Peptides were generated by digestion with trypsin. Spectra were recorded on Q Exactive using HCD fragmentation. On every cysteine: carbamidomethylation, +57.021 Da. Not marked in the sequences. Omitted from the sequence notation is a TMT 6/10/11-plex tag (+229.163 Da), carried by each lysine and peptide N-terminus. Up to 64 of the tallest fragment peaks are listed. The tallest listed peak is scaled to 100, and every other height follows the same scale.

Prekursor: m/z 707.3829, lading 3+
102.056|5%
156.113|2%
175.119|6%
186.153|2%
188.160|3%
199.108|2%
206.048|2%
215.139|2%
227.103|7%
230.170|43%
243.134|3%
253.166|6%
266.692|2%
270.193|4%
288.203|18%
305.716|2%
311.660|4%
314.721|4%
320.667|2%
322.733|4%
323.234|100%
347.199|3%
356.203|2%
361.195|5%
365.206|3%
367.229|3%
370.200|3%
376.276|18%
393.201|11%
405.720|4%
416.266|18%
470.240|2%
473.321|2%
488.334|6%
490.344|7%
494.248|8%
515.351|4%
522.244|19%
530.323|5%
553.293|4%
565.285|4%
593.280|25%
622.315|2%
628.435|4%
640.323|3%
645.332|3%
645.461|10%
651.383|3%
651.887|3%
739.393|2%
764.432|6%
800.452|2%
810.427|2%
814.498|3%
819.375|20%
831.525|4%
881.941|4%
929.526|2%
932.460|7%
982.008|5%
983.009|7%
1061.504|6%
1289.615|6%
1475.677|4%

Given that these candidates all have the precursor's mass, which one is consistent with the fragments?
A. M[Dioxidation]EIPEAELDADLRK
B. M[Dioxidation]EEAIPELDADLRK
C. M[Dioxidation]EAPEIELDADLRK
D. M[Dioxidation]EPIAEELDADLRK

C
Matched b and y ions stand at 13 for A, 13 for B, 17 for C and 13 for D.

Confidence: 0.90
Fragment assignments: 323.234 (y3^2) | 230.170 (intact tag) | 593.280 (b3) | 819.375 (b5) | 522.244 (b2) | 376.276 (y1) | 416.266 (y5^2) | 393.201 (b1) | 645.461 (y3) | 494.248 (a2) | 227.103 (internal-PE) | 932.460 (b6) | 1061.504 (b7) | 764.432 (y11^2) | 1289.615 (b9) | 530.323 (y7^2) | 102.056 (immonium E) | 270.193 (internal-LR) | 628.435 (y3-NH3) | 565.285 (a3) | 1475.677 (b11) | 831.525 (y5) | 314.721 (y3-NH3^2) | 515.351 (y2-NH3) | 243.134 (internal-EI) | 651.887 (y9^2 iso1) | 651.383 (y9^2) | 814.498 (y5-NH3) | 365.206 (a1) | 215.139 (internal-EI-CO) | 266.692 (y2^2) | 199.108 (internal-PE-CO) | 929.526 (y6-NH3)